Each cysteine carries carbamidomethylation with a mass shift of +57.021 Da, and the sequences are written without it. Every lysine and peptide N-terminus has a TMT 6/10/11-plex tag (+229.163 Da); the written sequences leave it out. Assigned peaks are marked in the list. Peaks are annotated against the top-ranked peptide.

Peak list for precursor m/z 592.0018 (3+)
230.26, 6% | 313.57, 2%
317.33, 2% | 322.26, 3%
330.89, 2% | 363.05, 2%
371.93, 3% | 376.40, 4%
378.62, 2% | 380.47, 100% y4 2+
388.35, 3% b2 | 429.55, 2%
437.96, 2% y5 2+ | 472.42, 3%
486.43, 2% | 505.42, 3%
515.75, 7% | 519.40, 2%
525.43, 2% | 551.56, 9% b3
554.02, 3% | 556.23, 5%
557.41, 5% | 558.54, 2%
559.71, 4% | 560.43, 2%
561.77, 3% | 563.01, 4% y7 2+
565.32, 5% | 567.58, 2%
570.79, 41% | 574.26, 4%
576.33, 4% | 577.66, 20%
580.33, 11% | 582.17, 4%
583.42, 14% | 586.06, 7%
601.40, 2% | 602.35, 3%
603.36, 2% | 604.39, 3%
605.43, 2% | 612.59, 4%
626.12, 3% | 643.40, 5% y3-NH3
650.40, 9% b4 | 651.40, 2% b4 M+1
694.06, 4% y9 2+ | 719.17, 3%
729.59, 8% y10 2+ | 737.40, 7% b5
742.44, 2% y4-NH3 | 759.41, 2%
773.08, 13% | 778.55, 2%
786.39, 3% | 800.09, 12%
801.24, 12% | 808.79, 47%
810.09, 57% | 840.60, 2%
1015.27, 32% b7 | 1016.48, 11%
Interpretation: SAYVSYDVQKR (secure)
Mods: only the fixed ones | Chemical formula: C74[13C]8H130N18[15N]2O23 | Calculated mass: 1772.9827 Da | Mass error: +0.5 ppm | Protein match: Transmembrane protein 106B (TMEM106B, Q9NUM4) | Protein's organism: Homo sapiens

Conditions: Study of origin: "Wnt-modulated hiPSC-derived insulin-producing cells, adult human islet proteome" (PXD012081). The sample was sourced from Homo sapiens. Sample conditions: run type: fraction series; material: hiPSC-derived pancreatic endocrine cells and adult pancreatic islets (mixed in TMT pool); extract: basic pH reversed-phase peptide fraction. Protease used: trypsin. Acquisition: CID on Orbitrap Fusion. The fragment scans are low resolution (about ±0.5 m/z).